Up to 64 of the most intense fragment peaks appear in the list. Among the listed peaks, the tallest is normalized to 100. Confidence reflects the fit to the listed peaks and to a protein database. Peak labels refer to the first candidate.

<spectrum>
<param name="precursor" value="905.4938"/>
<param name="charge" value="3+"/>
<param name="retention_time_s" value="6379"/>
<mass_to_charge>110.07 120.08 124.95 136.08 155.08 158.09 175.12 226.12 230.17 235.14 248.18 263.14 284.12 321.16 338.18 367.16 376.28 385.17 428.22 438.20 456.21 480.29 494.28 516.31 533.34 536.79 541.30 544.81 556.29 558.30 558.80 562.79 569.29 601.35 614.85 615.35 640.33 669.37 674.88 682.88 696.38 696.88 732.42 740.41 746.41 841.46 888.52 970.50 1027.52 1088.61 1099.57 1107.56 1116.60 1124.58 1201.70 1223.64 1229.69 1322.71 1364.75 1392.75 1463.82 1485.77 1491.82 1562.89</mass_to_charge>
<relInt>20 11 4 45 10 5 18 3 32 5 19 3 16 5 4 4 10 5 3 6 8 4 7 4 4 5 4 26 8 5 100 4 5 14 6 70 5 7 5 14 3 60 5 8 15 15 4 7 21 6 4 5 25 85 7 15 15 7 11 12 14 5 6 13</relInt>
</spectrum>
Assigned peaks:
y1 +R	175.12
y2 +Y	338.18
y4 +AF	556.29
y5 +L	669.37
y6 +A	740.41
y7 +T	841.46
y8 +E	970.50
y9 +G	1027.52
y10 +P	1124.58
y10++	562.79
y11 +V	1223.64
y12 +V	1322.71
y13 +Y	1485.77
b2 +[TMT6plex]-FR	533.34
b6++	494.28
b7 +E	1116.60
b7++	558.80
b8 +I	1229.69
b8++	615.35
b9 +Y	1392.75
b9++	696.88
b10 +V	1491.82
b10++	746.41
y1-NH3	158.09
y2-NH3	321.16
y10-NH3	1107.56
b2-NH3	516.31
b7-NH3	1099.57
a7	1088.61
a8	1201.70
a9	1364.75
a10	1463.82
int PG	155.08
int PQ	226.12
int YV-CO	235.14
int YV	263.14
int PGE	284.12
int PGET	385.17
int PGETA	456.21
int PGETAL	569.29
imm. F	120.08
imm. Y	136.08
cleaved tag	230.17
Sequence: [TMT6plex]-FRPQQTEIYVVPGETALAFYR, probability 99%
PTMs: a TMT 6/10/11-plex tag on the N-terminus
Formula: C124[13C]4H193N30[15N]O34
Precursor mass error: +6.1 ppm
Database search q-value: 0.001
From protein: Cytochrome c oxidase assembly protein COX11, mitochondrial (COX11, Q9Y6N1)
Location: 166-186
Species: Homo sapiens
Neutral mass: 2713.460 Da
Residues the ladder does not order: F1-R2, P3-T6, A18-F19

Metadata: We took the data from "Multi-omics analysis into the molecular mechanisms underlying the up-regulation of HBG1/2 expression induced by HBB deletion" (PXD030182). Species: Homo sapiens. Sample details: strain: HUDEP2; material: cells; mixed conditions: wild type and HBB knockout. Proteins were cut into peptides with trypsin. Tandem mass spectra were obtained on LTQ Orbitrap by means of HCD fragmentation.